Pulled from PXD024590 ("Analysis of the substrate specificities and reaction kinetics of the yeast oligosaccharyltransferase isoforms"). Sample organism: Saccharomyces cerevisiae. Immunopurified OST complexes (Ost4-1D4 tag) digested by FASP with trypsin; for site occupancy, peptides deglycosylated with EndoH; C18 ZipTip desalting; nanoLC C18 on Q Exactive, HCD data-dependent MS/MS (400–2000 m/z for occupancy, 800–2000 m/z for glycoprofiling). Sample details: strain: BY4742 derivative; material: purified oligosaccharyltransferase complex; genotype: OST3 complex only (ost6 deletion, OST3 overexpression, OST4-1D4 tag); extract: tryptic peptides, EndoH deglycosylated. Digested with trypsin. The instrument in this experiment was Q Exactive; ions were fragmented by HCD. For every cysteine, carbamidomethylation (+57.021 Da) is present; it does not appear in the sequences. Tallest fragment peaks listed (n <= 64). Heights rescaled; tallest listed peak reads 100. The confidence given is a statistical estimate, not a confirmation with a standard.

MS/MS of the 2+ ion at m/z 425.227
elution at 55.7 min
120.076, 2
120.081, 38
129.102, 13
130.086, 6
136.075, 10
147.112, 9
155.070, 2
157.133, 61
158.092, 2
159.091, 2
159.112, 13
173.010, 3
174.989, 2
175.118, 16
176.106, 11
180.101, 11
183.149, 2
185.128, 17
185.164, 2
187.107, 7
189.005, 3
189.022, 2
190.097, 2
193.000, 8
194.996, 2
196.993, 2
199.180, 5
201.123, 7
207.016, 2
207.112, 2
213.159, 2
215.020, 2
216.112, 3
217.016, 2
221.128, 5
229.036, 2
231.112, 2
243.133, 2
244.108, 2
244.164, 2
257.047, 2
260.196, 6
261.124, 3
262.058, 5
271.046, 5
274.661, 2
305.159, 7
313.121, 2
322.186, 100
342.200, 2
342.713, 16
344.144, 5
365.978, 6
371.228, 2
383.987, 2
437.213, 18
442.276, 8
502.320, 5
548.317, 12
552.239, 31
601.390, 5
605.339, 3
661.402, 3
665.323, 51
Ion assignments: 120.081 (Imm-F), 157.133 (a2), 158.092 (y1-NH3), 175.118 (y1), 185.128 (b2), 305.159 (y2-NH3), 322.186 (y2), 342.200 (internal LID), 344.144 (internal IDD), 437.213 (y3), 552.239 (y4), 665.323 (y5)
Interpretation: ALIDDFR - near certain
Formula: C38H60N10O12; Theoretical neutral mass: 848.4392 Da; Explained intensity: 59%; Backbone bonds with an ion: 5 of 6; Protein match: Dolichyl-diphosphooligosaccharide--protein glycosyltransferase subunit STT3 (STT3, P39007); Protein positions: 491-497; Specificity: one end was not made by the enzyme; Stretches of unproven order: A1-L2